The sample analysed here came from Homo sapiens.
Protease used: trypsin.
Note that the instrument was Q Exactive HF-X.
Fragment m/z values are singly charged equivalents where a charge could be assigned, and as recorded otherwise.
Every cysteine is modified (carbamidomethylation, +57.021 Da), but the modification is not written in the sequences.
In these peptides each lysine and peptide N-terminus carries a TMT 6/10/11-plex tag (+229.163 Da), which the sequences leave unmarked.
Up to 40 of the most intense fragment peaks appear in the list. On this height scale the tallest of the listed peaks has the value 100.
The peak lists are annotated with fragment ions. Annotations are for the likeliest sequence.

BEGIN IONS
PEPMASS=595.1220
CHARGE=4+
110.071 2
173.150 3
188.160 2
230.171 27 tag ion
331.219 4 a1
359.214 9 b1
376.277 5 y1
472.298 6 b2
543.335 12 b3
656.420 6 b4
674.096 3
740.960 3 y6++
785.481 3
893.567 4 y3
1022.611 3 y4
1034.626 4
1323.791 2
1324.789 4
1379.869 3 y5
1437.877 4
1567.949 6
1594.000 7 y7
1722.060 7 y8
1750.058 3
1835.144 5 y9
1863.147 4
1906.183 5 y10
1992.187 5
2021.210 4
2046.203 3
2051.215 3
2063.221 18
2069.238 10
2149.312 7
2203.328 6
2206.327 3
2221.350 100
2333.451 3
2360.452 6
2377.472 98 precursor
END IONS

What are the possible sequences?
ELALQITKECKK, probability 99%

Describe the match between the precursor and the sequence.
The calculated value is m/z 595.1219, and the resulting error is +0.1 ppm.

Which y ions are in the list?
y1, y3, y4, y5, y6, y7, y8, y9 and y10.